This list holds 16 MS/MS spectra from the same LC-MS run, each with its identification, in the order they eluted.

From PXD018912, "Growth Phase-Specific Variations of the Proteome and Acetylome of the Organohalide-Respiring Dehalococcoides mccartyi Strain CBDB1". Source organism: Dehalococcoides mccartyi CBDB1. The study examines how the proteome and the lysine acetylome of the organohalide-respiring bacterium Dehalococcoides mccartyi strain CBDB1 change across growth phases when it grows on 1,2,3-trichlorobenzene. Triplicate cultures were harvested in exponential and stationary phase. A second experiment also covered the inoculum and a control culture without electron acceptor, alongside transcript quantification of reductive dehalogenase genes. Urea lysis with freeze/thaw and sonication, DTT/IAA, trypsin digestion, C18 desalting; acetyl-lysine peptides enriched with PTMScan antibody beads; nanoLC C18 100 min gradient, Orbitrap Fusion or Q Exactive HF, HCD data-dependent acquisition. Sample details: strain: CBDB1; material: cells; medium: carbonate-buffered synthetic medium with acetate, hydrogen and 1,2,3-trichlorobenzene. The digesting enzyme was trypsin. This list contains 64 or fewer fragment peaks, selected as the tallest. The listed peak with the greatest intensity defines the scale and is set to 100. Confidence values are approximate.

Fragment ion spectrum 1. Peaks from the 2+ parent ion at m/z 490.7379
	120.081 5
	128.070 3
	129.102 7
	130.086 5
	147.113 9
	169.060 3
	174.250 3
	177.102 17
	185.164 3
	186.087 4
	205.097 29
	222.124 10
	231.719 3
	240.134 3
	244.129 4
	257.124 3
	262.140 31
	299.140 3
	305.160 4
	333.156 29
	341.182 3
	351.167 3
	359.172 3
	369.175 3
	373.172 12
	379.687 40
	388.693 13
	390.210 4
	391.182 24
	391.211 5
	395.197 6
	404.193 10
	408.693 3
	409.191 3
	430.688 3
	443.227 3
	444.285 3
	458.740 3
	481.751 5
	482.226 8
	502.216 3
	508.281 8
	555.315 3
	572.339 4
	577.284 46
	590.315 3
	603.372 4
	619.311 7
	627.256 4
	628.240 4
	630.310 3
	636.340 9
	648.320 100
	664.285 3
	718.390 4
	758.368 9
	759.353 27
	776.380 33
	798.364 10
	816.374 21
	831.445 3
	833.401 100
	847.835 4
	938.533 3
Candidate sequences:
  FGQASVEDK, probability 99%
PTMs: none | Share of listed intensity explained: 80% | Protein's organism: Dehalococcoides mccartyi | Order not fixed by the main ion series: S5-V6
Annotated peaks: y6 (648.320) | y8 (833.401) | y5 (577.284) | y7-H2O 2+ (379.687) | y7 (776.380) | y2 (262.140) | b3 (333.156) | b2 (205.097) | y7-NH3 (759.353) | y3 (391.182) | y8-NH3 (816.374) | a2 (177.102) | y7 2+ (388.693) | y3-H2O (373.172) | b4 (404.193) | y1 (147.113) | y7-H2O (758.368) | prec-NH3 2+ (482.226) | y1-H2O (129.102) | y1-NH3 (130.086) | imm(F) (120.081) | y2-H2O (244.129) | a3 (305.160) | int GQ (186.087) | y6-H2O (630.310) | int GQA (257.124) | y8-NH3 2+ (408.693)

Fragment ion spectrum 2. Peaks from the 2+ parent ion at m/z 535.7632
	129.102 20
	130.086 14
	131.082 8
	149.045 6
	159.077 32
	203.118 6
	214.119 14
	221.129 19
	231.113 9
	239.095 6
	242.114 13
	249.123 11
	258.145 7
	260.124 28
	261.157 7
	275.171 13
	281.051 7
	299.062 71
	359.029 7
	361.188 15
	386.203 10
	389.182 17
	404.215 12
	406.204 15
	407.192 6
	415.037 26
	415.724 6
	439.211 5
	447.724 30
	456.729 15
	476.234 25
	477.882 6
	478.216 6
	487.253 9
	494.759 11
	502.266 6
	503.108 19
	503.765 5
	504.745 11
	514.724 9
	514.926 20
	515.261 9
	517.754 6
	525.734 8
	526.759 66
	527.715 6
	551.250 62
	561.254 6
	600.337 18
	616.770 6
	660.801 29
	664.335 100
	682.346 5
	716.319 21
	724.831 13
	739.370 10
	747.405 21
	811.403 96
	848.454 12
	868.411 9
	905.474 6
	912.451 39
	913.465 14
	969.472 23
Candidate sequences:
  TGTFIM[+15.9949]EQK, probability 99%
PTMs: oxidation on M6 | Share of listed intensity explained: 66% | Protein's organism: Dehalococcoides mccartyi | Order not fixed by the main ion series: Q8-K9
Annotated peaks: y5 (664.335) | y6 (811.403) | prec-H2O 2+ (526.759) | y4 (551.250) | y7 (912.451) | b2 (159.077) | y7-H2O 2+ (447.724) | b3 (260.124) | y8-H2O 2+ (476.234) | y8 (969.472) | y6-CH4SO (747.405) | y1-H2O (129.102) | int TF-CO (221.129) | y5-CH4SO (600.337) | b4-H2O (389.182) | y6 2+ (406.204) | y7 2+ (456.729) | y1-NH3 (130.086) | b3-H2O (242.114) | y2 (275.171) | y7-CH4SO (848.454) | y3 (404.215) | int TF (249.123) | y3-H2O (386.203) | y4-CH4SO (487.253) | int TF-H2O (231.113) | a2 (131.082) | y2-NH3 (258.145) | b4 (407.192) | b5-H2O (502.266) | y8-CH4SO (905.474) | prec-CH4SO 2+ (503.765)

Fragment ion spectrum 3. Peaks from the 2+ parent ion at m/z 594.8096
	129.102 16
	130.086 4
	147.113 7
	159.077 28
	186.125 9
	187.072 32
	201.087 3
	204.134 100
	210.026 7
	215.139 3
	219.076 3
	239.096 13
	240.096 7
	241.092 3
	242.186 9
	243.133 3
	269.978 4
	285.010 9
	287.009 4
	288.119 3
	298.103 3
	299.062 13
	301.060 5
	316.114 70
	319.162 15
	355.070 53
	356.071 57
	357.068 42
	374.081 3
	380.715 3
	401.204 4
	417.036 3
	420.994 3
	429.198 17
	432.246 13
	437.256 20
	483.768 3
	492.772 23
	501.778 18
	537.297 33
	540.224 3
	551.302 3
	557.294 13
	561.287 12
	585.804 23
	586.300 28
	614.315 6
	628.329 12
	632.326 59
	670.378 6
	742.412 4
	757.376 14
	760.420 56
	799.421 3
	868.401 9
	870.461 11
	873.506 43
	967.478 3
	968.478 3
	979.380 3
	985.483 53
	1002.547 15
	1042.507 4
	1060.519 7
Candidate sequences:
  DAELKAELDGK, probability 99%
PTMs: none | Share of listed intensity explained: 75% | Protein's organism: Dehalococcoides mccartyi | Order not fixed by the main ion series: none
Annotated peaks: y2 (204.134) | b3 (316.114) | y6 (632.326) | y7 (760.420) | b9 (985.483) | y8 (873.506) | y10 2+ (537.297) | b2 (187.072) | a2 (159.077) | prec-NH3 2+ (586.300) | prec-H2O 2+ (585.804) | y9-H2O 2+ (492.772) | y8 2+ (437.256) | y9 2+ (501.778) | b4 (429.198) | y1-H2O (129.102) | y3 (319.162) | y9 (1002.547) | b7 (757.376) | b5 (557.294) | y4 (432.246) | y5 (561.287) | b6 (628.329) | b8 (870.461) | int LK (242.186) | y2-H2O (186.125) | y1 (147.113) | y6-H2O (614.315) | b10 (1042.507) | y7-H2O (742.412) | a4 (401.204) | y1-NH3 (130.086) | b3-H2O (298.103) | a3 (288.119) | b9-H2O 13C (968.478) | int EL (243.133) | y7 2+ (380.715) | b9-H2O (967.478) | int AE (201.087) | int EL-CO (215.139)

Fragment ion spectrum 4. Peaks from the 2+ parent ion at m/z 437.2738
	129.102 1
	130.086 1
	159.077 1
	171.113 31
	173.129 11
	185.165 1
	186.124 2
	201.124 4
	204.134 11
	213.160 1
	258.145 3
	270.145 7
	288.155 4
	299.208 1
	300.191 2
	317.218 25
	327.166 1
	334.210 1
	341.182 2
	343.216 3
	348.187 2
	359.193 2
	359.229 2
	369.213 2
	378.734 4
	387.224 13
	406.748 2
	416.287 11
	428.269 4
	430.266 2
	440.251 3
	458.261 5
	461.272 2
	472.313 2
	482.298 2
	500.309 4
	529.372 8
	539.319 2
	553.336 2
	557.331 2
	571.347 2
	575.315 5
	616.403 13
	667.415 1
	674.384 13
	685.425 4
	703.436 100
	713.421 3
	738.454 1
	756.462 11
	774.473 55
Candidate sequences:
  VASSLVLGK, probability 99%
PTMs: none | Share of listed intensity explained: 88% | Protein's organism: Dehalococcoides mccartyi | Order not fixed by the main ion series: G8-K9
Annotated peaks: y7 (703.436) | y8 (774.473) | b2 (171.113) | y3 (317.218) | y6 (616.403) | int SSLV (387.224) | y2 (204.134) | y4 (416.287) | int SL-CO (173.129) | y8-H2O (756.462) | y5 (529.372) | int SSL-H2O (270.145) | b5 (458.261) | int SSL (288.155) | prec-H2O 2+ (428.269) | y8-H2O 2+ (378.734) | y7-H2O (685.425) | int SL (201.124) | y7-H2O 2+ (343.216) | b5-H2O (440.251) | b3 (258.145) | y3-NH3 (300.191) | a5 (430.266) | int ASSL (359.193) | y2-H2O (186.124) | b6-H2O (539.319) | b6 (557.331) | int AS (159.077) | int LV (213.160) | int LV-CO (185.165) | b4-H2O (327.166) | y3-H2O (299.208) | y1-NH3 (130.086) | y1-H2O (129.102)

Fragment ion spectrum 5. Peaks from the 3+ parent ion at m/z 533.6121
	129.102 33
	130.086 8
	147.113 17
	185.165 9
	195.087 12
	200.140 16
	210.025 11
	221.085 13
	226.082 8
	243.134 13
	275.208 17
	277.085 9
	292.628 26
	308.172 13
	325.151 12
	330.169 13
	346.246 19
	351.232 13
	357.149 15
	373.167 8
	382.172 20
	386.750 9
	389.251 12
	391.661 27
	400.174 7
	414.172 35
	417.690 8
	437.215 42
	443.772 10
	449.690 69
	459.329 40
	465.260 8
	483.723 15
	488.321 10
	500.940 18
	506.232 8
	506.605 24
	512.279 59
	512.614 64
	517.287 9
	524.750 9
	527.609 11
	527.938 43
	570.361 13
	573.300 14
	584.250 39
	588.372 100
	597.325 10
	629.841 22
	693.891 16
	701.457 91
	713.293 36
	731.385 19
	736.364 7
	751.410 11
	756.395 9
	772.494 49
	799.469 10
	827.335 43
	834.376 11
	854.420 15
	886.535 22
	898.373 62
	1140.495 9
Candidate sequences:
  HGLEM[+15.9949]ENALELAKK, probability 99%
PTMs: oxidation on M5 | Share of listed intensity explained: 76% | Protein's organism: Dehalococcoides mccartyi | Order not fixed by the main ion series: none
Annotated peaks: y5 (588.372) | y6 (701.457) | b8 2+ (449.690) | prec-CH4SO 3+ 13C (512.614) | b8 (898.373) | prec-CH4SO 3+ (512.279) | y7 (772.494) | prec-NH3 3+ (527.938) | b7 (827.335) | b4 (437.215) | y4 (459.329) | b5 (584.250) | b6 (713.293) | b7 2+ (414.172) | y1-H2O (129.102) | b5 2+ (292.628) | y8 (886.535) | y3 (346.246) | y13 2+ (731.385) | y1 (147.113) | y2 (275.208) | int AK (200.140) | b6 2+ (357.149) | y10-NH3 2+ (573.300) | y6 2+ (351.232) | y5-H2O (570.361) | b3 (308.172) | int LE (243.134) | b2 (195.087) | b8-CH4SO (834.376) | prec-H2O 3+ (527.609) | y8 2+ (443.772) | b10 (1140.495) | y7 2+ (386.750) | int EM[+15.9949] (277.085) | b9 2+ (506.232) | y1-NH3 (130.086)

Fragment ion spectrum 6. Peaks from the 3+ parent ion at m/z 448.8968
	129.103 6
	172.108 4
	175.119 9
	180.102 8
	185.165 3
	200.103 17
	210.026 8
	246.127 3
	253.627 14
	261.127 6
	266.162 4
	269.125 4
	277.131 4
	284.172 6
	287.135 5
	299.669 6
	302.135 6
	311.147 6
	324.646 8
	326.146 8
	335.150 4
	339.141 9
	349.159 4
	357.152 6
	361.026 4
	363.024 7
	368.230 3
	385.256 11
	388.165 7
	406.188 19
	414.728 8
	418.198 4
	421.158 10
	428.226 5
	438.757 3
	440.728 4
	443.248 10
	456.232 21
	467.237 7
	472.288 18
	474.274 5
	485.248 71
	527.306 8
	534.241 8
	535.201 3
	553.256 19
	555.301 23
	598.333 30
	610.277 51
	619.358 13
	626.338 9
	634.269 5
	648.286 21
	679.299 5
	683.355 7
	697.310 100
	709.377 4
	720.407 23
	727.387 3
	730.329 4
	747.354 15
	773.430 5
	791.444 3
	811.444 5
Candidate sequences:
  IM[+15.9949]C[+57.0215]INVLGGSHK, probability 99%
PTMs: oxidation on M2 and carbamidomethylation on C3 | Share of listed intensity explained: 31% | Protein's organism: Dehalococcoides mccartyi | Order not fixed by the main ion series: I1-M2, G9-S10, H11-K12
Annotated peaks: y5 (485.248) | y6 (598.333) | b5 (648.286) | b6 (747.354) | b3 (421.158) | int GGSH (339.141) | b4 (534.241) | int C[+57.0215]IN (388.165) | y5-H2O (467.237) | b6-CH4SO (683.355) | y2 (284.172) | y1-H2O (129.103) | y6 2+ (299.669) | b2 (261.127) | y4 (428.226) | y8 (811.444) | y2-H2O (266.162) | b6-NH3 (730.329) | int M[+15.9949]C[+57.0215]IN (535.201)

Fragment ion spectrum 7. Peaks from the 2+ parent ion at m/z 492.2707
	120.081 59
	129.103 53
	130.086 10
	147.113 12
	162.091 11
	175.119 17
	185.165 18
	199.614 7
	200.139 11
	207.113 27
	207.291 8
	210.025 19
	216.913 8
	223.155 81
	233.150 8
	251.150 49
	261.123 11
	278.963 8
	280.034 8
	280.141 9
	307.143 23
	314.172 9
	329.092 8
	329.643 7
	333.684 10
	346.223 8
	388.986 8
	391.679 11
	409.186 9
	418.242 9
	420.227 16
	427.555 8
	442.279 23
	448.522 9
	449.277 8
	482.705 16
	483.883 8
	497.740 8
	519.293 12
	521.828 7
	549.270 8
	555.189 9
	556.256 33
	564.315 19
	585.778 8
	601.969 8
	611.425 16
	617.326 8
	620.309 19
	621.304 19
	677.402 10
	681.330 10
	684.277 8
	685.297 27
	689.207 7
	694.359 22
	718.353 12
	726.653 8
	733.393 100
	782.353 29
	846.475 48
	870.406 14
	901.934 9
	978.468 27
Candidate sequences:
  HILAELC[+57.0215]K, probability 99%
PTMs: carbamidomethylation on C7 | Share of listed intensity explained: 41% | Protein's organism: Dehalococcoides mccartyi | Order not fixed by the main ion series: none
Annotated peaks: y6 (733.393) | a2 (223.155) | y1-H2O (129.103) | b2 (251.150) | y7 (846.475) | y2 (307.143) | y5 (620.309) | b5 (564.315) | y3 (420.227) | y1 (147.113) | b6 (677.402) | y1-NH3 (130.086) | int LAE (314.172) | b3-H2O (346.223) | y4 (549.270)
Likely also present: FSAKPYPEFM[+15.9949]SR, 3+, precursor 492.57. Ions: y1 (175.119) | y3 (409.186) | y4 (556.256) | y5 (685.297) | b6 (694.359) | y6 (782.353)

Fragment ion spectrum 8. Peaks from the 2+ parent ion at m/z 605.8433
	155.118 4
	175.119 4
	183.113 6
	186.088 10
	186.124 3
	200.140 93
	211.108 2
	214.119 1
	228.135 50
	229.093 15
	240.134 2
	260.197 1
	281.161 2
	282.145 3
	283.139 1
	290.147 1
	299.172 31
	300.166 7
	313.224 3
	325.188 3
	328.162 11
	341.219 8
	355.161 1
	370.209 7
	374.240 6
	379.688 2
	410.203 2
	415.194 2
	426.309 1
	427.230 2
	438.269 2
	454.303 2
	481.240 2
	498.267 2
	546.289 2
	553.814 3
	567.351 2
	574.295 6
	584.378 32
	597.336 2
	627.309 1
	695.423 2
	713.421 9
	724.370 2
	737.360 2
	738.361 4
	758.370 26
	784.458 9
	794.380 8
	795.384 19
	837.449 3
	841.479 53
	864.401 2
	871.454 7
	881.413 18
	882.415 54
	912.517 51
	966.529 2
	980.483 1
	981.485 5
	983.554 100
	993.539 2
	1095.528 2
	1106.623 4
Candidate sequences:
  NIAAGAEPINLK, probability 99%
PTMs: none | Share of listed intensity explained: 65% | Protein's organism: Dehalococcoides mccartyi | Order not fixed by the main ion series: N1-I2, L11-K12
Annotated peaks: y10 (983.554) | a2 (200.140) | y8 (841.479) | y9 (912.517) | b2 (228.135) | y5 (584.378) | b3 (299.172) | y7 (784.458) | y6 (713.421) | b4 (370.209) | y3 (374.240) | b9 (837.449) | b3-NH3 (282.145) | int PIN (325.188) | y5-NH3 (567.351) | prec-NH3 2+ (597.336) | b3-H2O (281.161) | b6 (498.267) | b2-NH3 (211.108) | b6-NH3 (481.240) | b8 (724.370) | int PINL (438.269) | b5 (427.230) | y10-NH3 (966.529) | b5-NH3 (410.203) | y2 (260.197) | b7 (627.309) | int GAEP (355.161)
Likely also present: GGIIIPDAAQEK, 2+, precursor 606.34. Ions: b4 (341.219) | b5 (454.303) | y5 (546.289) | y7 (758.370) | y8 (871.454)

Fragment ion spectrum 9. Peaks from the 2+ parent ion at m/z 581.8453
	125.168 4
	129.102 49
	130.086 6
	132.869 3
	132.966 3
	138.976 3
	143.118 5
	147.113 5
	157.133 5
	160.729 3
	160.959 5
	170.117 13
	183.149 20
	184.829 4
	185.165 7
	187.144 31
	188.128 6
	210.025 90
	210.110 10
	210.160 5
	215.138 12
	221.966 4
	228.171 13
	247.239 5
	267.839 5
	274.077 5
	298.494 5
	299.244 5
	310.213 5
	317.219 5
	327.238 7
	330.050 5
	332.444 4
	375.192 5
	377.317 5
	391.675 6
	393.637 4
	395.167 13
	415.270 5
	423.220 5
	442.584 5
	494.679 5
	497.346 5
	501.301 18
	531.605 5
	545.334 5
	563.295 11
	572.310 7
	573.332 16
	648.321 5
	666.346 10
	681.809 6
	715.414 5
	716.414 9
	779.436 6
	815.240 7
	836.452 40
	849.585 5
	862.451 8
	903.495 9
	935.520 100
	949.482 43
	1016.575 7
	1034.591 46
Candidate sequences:
  KVVGLEGYGIK, probability 99%
PTMs: none | Share of listed intensity explained: 43% | Protein's organism: Dehalococcoides mccartyi | Order not fixed by the main ion series: E6-Y8
Annotated peaks: y9 (935.520) | y1-H2O (129.102) | y10 (1034.591) | y8 (836.452) | prec-NH3 2+ (573.332) | b2 (228.171) | y6 (666.346) | b9 (903.495) | b10 (1016.575) | b3 (327.238) | y1-NH3 (130.086) | y7 (779.436) | y3 (317.219) | b3-NH3 (310.213) | a3 (299.244) | y1 (147.113) | b5 (497.346) | b2-H2O (210.160)

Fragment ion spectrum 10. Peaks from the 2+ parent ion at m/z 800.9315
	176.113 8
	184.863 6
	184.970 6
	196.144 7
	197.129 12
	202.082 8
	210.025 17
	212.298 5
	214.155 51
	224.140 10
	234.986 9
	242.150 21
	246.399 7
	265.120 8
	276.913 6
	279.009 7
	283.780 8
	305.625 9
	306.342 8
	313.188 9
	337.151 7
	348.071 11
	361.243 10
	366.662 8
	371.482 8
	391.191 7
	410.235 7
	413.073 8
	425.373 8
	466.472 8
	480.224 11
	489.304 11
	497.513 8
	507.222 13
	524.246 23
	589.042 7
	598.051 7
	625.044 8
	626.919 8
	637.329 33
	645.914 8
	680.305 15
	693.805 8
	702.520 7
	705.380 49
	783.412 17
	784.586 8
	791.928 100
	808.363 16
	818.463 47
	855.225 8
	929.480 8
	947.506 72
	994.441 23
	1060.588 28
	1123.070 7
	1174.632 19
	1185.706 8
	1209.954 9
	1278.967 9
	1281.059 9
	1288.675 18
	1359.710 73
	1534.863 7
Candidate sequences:
  QIANNLEISEQTIK, probability 99%
PTMs: none | Share of listed intensity explained: 57% | Protein's organism: Dehalococcoides mccartyi | Order not fixed by the main ion series: Q1-I2, S9-E10, T12-K14
Annotated peaks: prec-H2O 2+ (791.928) | y12 (1359.710) | y8 (947.506) | a2 (214.155) | y6 (705.380) | y7 (818.463) | b6-NH3 (637.329) | y9 (1060.588) | b5-NH3 (524.246) | b2 (242.150) | y10 (1174.632) | y11 (1288.675) | y4 (489.304) | y3 (361.243) | b2-H2O (224.140) | b3 (313.188)

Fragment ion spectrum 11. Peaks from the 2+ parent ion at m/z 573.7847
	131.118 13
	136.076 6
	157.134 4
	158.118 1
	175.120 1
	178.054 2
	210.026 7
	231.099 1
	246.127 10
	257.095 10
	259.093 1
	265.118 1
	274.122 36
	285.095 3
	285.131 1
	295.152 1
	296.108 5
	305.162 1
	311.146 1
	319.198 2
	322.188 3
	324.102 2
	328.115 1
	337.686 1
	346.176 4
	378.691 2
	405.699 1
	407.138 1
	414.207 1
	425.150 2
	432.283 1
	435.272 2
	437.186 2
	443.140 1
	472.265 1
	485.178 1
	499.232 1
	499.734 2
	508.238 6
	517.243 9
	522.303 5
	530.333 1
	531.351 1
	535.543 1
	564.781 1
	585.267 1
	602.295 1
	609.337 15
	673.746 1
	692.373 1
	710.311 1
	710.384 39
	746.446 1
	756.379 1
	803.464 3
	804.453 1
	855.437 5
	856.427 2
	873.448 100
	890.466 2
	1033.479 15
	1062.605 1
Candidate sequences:
  LC[+57.0215]YTSSIFR, probability 99%
PTMs: carbamidomethylation on C2 | Share of listed intensity explained: 77% | Protein's organism: Dehalococcoides mccartyi | Order not fixed by the main ion series: none
Annotated peaks: y7 (873.448) | y6 (710.384) | b2 (274.122) | y5 (609.337) | y8 (1033.479) | a2 (246.127) | y8 2+ (517.243) | y8-H2O 2+ (508.238) | imm(Y) (136.076) | int C[+57.0215]Y-CO (296.108) | y4 (522.303) | y7-H2O (855.437) | y2 (322.188) | int C[+57.0215]Y (324.102) | b3 (437.186) | y7-NH3 (856.427) | y3 (435.272) | int C[+57.0215]YT (425.150) | y1 (175.120) | int YT (265.118) | int C[+57.0215]YT-H2O (407.138) | prec-H2O 2+ (564.781) | y6-H2O (692.373) | y2-NH3 (305.162)

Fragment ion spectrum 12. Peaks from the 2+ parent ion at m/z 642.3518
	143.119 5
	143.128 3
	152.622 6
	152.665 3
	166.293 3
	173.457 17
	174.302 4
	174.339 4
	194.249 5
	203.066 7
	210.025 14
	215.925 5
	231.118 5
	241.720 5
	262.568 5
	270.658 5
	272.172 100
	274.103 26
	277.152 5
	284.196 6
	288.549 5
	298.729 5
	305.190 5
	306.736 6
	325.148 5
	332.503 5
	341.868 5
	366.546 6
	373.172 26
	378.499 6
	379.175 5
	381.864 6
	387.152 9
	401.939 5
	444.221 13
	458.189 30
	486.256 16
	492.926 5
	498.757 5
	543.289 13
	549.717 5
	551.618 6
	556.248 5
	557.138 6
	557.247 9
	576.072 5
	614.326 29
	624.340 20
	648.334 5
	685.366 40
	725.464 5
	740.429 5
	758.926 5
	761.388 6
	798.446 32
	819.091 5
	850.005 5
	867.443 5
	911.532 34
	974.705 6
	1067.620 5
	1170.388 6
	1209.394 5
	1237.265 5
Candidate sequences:
  SDAVLLAAVGDPR, probability 99%
PTMs: none | Share of listed intensity explained: 51% | Protein's organism: Dehalococcoides mccartyi | Order not fixed by the main ion series: S1-D2, G10-D11, P12-R13
Annotated peaks: y2 (272.172) | y7 (685.366) | y9 (911.532) | y8 (798.446) | y6 (614.326) | b3 (274.103) | b4 (373.172) | b5 (486.256) | y4 (444.221) | y5 (543.289) | b2 (203.066) | int AVL (284.196)

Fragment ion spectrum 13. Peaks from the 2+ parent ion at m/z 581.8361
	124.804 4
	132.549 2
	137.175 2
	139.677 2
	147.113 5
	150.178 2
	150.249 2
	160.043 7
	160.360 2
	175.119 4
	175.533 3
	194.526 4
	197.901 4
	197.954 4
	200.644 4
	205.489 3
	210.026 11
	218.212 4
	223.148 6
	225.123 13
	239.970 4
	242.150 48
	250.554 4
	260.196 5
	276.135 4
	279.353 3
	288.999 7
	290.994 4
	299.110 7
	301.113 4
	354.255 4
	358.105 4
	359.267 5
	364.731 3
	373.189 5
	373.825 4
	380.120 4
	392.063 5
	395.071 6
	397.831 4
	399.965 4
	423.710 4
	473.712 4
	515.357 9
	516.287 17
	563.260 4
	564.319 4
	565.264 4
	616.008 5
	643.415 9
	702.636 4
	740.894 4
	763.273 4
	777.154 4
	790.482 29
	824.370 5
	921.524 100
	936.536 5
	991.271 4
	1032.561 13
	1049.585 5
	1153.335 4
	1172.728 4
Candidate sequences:
  IQMFQGVVLK, probability 99%
PTMs: none | Share of listed intensity explained: 53% | Protein's organism: Dehalococcoides mccartyi | Order not fixed by the main ion series: G6-V7
Annotated peaks: y8 (921.524) | b2 (242.150) | y7 (790.482) | b2-NH3 (225.123) | y9-NH3 (1032.561) | y5 (515.357) | y6 (643.415) | y1 (147.113) | y2 (260.196) | y3 (359.267) | y9 (1049.585) | b3 (373.189) | int FQ (276.135)

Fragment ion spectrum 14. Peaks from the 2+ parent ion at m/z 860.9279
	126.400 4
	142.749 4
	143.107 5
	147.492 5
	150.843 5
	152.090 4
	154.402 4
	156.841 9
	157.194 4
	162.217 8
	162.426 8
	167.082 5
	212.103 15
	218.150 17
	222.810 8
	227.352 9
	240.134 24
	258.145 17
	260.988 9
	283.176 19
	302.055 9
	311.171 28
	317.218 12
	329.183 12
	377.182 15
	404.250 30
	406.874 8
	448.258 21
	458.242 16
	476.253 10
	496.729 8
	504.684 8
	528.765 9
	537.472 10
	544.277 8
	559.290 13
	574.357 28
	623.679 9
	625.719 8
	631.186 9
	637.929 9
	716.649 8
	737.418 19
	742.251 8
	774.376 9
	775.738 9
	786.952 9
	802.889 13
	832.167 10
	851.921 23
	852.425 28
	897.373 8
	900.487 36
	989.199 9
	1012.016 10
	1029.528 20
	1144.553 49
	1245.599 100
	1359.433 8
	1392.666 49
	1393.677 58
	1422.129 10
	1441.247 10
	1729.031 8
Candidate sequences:
  VGTAFTDEYYGISVAK, probability 99%
PTMs: none | Share of listed intensity explained: 67% | Protein's organism: Dehalococcoides mccartyi | Order not fixed by the main ion series: V1-T3, G11-I12, A15-K16
Annotated peaks: y11 (1245.599) | y12 13C (1393.677) | y10 (1144.553) | y12 (1392.666) | y8 (900.487) | y4 (404.250) | prec-H2O 2+ 13C (852.425) | b4-H2O (311.171) | y6 (574.357) | b3-H2O (240.134) | prec-H2O 2+ (851.921) | a5 (448.258) | y9 (1029.528) | y7 (737.418) | b3 (258.145) | y2 (218.150) | b5-H2O (458.242) | int GTAF (377.182) | b6-H2O (559.290) | y15-NH3 2+ (802.889) | b4 (329.183) | y3 (317.218) | b5 (476.253) | y14-NH3 2+ (774.376)

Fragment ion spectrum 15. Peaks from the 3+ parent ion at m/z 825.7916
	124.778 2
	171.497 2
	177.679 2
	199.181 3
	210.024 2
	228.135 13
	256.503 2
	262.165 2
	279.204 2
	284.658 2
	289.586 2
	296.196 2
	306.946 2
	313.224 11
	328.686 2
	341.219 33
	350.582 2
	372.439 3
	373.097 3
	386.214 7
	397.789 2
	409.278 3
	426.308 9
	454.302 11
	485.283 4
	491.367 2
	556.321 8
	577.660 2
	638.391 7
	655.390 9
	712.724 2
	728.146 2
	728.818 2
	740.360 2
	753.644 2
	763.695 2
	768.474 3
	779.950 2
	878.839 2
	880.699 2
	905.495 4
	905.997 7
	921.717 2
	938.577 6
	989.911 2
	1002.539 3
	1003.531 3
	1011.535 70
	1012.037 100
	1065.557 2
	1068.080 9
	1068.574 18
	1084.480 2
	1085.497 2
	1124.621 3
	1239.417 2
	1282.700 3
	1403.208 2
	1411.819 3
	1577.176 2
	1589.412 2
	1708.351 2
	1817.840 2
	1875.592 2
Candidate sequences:
  GGIIIPDAAQEKSQEGLIVAVGPGR, probability 99%
PTMs: none | Share of listed intensity explained: 76% | Protein's organism: Dehalococcoides mccartyi | Order not fixed by the main ion series: G1-I3, P6-D7, A8-E11, S13-E15, G16-L17, G22-R25
Annotated peaks: y20 2+ 13C (1012.037) | y20 2+ (1011.535) | b4 (341.219) | y21 2+ 13C (1068.574) | b3 (228.135) | b5 (454.302) | a4 (313.224) | y21 2+ (1068.080) | a5 (426.308) | y7 (655.390) | y6 (556.321) | y4 (386.214) | y18 2+ 13C (905.997) | y10 (938.577) | y18 2+ (905.495) | y5 (485.283) | y22 2+ (1124.621) | y8 (768.474) | y13 (1282.700) | y20-H2O 2+ (1002.539) | b11 (1065.557)

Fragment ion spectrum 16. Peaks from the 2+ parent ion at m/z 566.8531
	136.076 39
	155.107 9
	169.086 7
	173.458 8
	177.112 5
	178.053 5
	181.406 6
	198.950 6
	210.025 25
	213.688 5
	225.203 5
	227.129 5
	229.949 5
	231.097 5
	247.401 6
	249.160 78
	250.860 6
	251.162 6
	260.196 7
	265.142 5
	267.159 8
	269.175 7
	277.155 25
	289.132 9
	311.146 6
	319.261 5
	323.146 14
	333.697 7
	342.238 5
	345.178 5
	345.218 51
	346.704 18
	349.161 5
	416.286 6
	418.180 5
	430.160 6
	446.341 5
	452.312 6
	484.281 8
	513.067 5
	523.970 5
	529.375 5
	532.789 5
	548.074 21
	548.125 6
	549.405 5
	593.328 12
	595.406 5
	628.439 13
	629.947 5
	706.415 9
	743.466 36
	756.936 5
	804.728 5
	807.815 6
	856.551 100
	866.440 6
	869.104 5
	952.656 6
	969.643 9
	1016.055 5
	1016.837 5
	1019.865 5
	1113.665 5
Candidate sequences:
  YLLDVLGVLK, probability 99%
PTMs: none | Share of listed intensity explained: 44% | Protein's organism: Dehalococcoides mccartyi | Order not fixed by the main ion series: G7-V8, L9-K10
Annotated peaks: y8 (856.551) | a2 (249.160) | imm(Y) (136.076) | y7 (743.466) | b2 (277.155) | y6 (628.439) | y9 (969.643) | y2 (260.196) | y4 (416.286) | y3-NH3 (342.238) | y5 (529.375)